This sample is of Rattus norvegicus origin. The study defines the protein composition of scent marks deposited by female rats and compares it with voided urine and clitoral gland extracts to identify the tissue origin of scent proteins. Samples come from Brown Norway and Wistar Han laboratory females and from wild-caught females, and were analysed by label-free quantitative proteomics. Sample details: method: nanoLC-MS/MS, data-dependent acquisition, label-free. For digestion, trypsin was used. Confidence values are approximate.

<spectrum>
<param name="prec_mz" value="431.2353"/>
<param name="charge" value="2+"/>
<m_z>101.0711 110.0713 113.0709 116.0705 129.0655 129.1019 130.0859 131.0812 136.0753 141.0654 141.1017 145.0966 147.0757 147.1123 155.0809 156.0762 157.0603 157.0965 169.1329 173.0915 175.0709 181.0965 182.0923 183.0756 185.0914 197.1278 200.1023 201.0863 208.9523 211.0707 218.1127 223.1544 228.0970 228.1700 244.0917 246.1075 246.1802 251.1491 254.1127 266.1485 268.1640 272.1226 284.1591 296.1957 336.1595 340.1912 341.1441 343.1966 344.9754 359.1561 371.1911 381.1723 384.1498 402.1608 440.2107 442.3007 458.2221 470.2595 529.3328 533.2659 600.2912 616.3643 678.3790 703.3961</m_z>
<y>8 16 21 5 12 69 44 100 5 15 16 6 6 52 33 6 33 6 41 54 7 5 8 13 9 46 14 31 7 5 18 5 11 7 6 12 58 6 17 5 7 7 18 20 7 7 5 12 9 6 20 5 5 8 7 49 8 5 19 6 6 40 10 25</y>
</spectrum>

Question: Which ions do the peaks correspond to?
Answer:
147.1123 → y1
246.1802 → y2
442.3007 → y4
529.3328 → y5
616.3643 → y6
703.3961 → y7
246.1075 → b2
129.1019 → y1-H2O
130.0859 → y1-NH3
228.1700 → y2-H2O
343.1966 → y7-H2O^2
228.0970 → b2-H2O
402.1608 → b4-H2O
131.0812 → a1
218.1127 → a2
254.1127 → int SSP-H2O
266.1485 → int SPV-H2O
272.1226 → int SSP
284.1591 → int SPV
296.1957 → int PVV
359.1561 → int SSSP
371.1911 → int SSPV

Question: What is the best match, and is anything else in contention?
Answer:
1. (cam)-TSSSPVVK [highly likely]

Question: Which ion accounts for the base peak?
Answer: At m/z 131.0812 the ion is a1, which denotes the first residue (T), charge 1+, minus CO.

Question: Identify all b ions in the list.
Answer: b2.

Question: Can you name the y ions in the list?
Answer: y1, y2, y4, y5, y6 and y7.

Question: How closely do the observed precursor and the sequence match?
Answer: A theoretical m/z of 431.2374 puts the error at -5.0 ppm.